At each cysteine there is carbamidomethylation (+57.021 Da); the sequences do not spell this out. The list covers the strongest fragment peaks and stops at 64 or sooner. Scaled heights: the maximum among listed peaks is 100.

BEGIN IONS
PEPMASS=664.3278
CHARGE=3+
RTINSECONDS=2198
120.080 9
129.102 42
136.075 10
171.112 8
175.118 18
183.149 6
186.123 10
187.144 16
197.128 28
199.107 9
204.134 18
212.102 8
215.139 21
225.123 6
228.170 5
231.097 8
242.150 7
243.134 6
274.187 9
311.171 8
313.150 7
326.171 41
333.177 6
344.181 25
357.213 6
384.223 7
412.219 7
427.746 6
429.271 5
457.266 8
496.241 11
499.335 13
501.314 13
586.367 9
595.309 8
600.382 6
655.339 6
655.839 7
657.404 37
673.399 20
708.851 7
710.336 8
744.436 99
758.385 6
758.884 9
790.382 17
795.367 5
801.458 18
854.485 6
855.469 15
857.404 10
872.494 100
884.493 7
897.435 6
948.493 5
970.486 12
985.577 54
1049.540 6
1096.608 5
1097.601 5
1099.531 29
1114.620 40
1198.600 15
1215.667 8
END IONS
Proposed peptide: TPNVYGYFTM(ox)QSSPVKR
Reliability: 99%
Precursor error: -0.1 ppm; Share of listed intensity explained: 20%; Bonds covered: 12 of 16; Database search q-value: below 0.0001; Neutral mass: 1989.962 Da
Ion assignments:
  175.118 y1
  499.335 y4
  586.367 y5
  673.399 y6
  801.458 y7
  948.493 y8
  1049.540 y9
  708.851 y12(2+)
  790.382 y13(2+)
  199.107 b2
  313.150 b3
  412.219 b4
  795.367 b7
  884.493 y8-64
  758.385 y13-64(2+)
  171.112 a2
  384.223 a4
  120.080 immonium F
  136.075 immonium Y
  758.884 y13-64(2+)+i
Looks chimeric with: LTELQSGVNIVR (2+, m/z 664.88): b2 215.139, y2 274.187, b3 344.181, b4 457.266, y4 501.314, y5 600.382, y6 657.404, y7 744.436, y8 872.494, y9 985.577, y10 1114.620, y11 1215.667

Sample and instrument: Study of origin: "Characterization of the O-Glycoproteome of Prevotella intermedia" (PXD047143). Organism of origin: Prevotella intermedia ATCC 25611 = DSM 20706. Sample conditions: strain: ATCC 25611. The enzyme used for digestion was trypsin. The spectra were recorded on Orbitrap Fusion Lumos.